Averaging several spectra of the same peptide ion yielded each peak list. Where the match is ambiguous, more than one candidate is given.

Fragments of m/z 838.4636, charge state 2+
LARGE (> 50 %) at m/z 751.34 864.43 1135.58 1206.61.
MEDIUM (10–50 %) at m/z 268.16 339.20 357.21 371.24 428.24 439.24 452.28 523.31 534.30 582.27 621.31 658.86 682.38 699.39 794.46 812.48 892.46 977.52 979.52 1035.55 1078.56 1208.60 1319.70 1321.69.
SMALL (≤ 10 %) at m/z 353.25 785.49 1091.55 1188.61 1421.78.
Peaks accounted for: 371.24 is y3, 534.30 is y4, 751.34 is y6, 864.43 is y7, 977.52 is y8, 1078.56 is y9, 1135.58 is y10, 1206.61 is y11, 1319.70 is y12, 357.21 is b4, 699.39 is b8, 812.48 is b9, 1188.61 is y11-H2O, 339.20 is b4-H2O, 452.28 is b5-H2O, 523.31 is b6-H2O, 794.46 is b9-H2O
Top hit: AALTLAGTILGC(+57.02)YPVR (very strong, 99%)
Matched intensity: 70%
Bond coverage: 9 of 15

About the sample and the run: The sample originates from Zea mays. Note that fragmentation was by CID.